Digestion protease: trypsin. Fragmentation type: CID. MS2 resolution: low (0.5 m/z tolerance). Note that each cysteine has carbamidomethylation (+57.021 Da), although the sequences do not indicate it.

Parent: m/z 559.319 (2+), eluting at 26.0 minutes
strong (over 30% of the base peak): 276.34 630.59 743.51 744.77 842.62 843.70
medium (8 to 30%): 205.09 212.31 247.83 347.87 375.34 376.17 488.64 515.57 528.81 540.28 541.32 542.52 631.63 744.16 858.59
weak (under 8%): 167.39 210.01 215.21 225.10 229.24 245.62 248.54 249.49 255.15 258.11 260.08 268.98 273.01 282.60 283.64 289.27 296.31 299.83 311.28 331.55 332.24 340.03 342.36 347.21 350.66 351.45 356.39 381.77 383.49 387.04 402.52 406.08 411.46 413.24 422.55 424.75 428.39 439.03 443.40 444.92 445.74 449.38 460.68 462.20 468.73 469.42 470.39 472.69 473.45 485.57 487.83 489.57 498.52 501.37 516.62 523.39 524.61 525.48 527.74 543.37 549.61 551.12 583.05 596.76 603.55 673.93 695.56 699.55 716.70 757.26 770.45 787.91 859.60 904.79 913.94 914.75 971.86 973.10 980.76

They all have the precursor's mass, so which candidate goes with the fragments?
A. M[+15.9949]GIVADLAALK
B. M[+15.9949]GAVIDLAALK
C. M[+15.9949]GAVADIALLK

Option B. The b and y ions that match come to 15 for A, 18 for B and 12 for C.

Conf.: near certain
Interpreted peaks:
* 331.55 = y(3)
* 402.52 = y(4)
* 515.57 = y(5)
* 630.59 = y(6)
* 743.51 = y(7)
* 842.62 = y(8)
* 205.09 = b(2)
* 276.34 = b(3)
* 375.34 = b(4)
* 488.64 = b(5)
* 603.55 = b(6)
* 716.70 = b(7)
* 858.59 = b(9)
* 971.86 = b(10)
* 631.63 = y(6) isotope
* 843.70 = y(8) isotope
* 859.60 = b(9) isotope